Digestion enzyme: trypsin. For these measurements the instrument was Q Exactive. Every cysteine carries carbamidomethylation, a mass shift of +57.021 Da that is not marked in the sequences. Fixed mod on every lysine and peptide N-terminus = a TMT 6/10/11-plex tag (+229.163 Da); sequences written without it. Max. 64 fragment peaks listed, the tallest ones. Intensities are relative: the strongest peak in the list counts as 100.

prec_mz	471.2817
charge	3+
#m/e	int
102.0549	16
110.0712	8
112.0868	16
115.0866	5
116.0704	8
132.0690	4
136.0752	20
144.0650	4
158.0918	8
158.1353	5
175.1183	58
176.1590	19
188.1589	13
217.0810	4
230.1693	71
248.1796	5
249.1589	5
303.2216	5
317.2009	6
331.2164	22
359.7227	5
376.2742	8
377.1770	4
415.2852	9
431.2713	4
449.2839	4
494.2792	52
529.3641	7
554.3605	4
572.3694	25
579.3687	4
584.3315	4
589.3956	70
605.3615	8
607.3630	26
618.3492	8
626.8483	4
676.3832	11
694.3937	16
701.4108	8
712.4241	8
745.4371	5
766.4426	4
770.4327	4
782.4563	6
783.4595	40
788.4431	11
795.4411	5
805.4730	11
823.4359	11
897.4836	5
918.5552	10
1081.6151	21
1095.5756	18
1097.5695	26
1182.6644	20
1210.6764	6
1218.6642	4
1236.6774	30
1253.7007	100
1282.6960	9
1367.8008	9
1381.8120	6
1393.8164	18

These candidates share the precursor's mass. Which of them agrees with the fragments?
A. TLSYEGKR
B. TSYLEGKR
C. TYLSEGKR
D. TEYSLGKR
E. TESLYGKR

Answer: C (TYLSEGKR).

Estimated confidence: secure
Fragment ions: 175.1183 y1; 589.3956 y3; 359.7227 y4(2+); 805.4730 y5; 918.5552 y6; 1081.6151 y7; 331.2164 b1; 494.2792 b2; 607.3630 b3; 694.3937 b4; 823.4359 b5; 158.0918 y1-NH3; 572.3694 y3-NH3; 701.4108 y4-NH3; 788.4431 y5-NH3; 676.3832 b4-H2O; 303.2216 a1; 579.3687 a3; 795.4411 a5; 217.0810 int SE; 415.2852 int GK; 102.0549 immonium E; 112.0868 immonium R-NH3; 136.0752 immonium Y; 230.1693 tag ion